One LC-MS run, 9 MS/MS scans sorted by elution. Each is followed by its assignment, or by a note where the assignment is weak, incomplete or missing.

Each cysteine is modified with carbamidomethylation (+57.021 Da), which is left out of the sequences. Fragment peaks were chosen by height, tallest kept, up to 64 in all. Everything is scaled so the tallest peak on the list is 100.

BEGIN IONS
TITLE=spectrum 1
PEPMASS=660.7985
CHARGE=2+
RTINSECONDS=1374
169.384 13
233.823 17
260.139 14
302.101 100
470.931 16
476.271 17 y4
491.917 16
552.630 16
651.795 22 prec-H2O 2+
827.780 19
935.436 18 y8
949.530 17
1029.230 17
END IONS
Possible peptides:
- QEQDESQSELK, 0.60
- none of these, 0.40

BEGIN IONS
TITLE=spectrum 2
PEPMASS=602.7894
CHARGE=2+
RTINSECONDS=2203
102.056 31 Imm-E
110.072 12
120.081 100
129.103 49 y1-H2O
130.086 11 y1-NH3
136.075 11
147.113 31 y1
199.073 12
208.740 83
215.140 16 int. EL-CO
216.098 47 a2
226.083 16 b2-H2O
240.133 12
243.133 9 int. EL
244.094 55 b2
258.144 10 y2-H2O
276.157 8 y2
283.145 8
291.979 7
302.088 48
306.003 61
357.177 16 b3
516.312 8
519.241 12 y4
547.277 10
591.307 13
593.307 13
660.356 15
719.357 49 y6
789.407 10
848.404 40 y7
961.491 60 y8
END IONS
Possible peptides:
- NELETVNEEK, 0.95
Monoisotopic mass: 1203.5619 Da | Backbone bonds with an ion: 6 of 9

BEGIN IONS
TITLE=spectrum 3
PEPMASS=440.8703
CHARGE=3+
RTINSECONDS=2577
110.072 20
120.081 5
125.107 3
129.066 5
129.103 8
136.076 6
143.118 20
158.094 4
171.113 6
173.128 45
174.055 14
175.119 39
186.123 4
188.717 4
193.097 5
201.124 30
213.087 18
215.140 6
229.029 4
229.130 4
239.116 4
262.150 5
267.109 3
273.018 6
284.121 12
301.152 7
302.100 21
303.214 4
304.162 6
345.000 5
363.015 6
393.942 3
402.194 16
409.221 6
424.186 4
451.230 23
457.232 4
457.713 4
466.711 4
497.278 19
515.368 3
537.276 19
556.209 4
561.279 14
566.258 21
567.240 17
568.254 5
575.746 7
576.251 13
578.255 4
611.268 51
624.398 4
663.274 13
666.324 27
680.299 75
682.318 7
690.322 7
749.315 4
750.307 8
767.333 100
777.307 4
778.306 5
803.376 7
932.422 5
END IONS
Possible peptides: no reliable match

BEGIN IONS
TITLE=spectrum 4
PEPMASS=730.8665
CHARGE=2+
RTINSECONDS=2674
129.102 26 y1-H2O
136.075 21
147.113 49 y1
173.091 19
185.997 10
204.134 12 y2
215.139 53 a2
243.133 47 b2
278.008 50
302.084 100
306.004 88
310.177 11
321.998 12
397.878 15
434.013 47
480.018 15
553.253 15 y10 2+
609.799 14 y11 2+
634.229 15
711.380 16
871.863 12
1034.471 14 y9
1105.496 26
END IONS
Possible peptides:
- EIIAEVDTDRDGK, 0.90
Monoisotopic mass: 1459.7155 Da | Backbone bonds with an ion: 5 of 12 | Protein match: Calcium-dependent protein kinase 3 (CPK3, Q42479) | Species: Arabidopsis thaliana

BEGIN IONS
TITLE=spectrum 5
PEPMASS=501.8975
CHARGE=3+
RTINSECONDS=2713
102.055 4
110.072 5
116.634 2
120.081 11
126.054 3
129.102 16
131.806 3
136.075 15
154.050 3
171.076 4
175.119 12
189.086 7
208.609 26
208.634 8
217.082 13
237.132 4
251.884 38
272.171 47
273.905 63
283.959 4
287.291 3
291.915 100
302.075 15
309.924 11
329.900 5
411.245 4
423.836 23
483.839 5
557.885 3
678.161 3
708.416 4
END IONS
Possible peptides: unassigned

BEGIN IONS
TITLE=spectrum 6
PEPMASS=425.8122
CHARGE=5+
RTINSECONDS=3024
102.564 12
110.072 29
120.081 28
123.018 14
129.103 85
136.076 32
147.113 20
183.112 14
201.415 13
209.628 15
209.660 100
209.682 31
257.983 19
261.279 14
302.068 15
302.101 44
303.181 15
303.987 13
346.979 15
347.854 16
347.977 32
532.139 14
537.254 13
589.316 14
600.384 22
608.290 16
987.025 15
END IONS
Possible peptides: unknown

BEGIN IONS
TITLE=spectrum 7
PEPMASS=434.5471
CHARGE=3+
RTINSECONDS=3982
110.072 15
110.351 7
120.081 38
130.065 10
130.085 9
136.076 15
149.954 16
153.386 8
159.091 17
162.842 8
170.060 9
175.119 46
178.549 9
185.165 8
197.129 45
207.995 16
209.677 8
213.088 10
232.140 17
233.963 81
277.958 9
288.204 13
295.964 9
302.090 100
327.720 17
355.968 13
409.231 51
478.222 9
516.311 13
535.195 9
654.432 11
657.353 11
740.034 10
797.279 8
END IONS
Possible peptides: no confident match

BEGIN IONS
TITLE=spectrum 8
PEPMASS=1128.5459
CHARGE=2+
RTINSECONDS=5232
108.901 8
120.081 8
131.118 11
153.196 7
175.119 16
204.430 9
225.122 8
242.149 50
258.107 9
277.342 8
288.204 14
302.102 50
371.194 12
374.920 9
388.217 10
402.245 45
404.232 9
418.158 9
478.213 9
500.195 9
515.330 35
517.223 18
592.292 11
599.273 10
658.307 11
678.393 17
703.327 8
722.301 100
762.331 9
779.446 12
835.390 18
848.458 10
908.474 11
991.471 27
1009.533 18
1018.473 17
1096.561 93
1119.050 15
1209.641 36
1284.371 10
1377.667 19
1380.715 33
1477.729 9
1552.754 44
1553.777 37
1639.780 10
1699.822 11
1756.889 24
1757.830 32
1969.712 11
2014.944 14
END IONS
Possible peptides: no peptide assigned
Part of the spectrum fits: LQEQGFGDGNISTETYLNLR (2+, m/z 1128.05): y1 175.12, b2 242.15, y2 288.20, b3 371.19, y3 402.25, y4 515.33, y5 678.39, y6 779.45, y8 1009.53, y9 1096.56, y10 1209.64, y12 1380.72, y14 1552.75, y15 1699.82

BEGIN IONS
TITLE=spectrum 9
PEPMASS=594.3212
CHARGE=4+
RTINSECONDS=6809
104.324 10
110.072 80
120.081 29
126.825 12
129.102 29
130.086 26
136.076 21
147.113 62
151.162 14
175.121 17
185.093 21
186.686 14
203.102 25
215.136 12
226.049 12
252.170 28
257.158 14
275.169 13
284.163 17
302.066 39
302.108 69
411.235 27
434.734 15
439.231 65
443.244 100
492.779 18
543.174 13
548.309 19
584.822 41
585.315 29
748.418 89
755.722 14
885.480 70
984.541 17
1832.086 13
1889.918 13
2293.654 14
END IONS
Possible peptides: unknown

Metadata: The analysed material came from Arabidopsis thaliana. The protein sample was treated with trypsin for digestion. Run on Q Exactive HF, fragmented with HCD.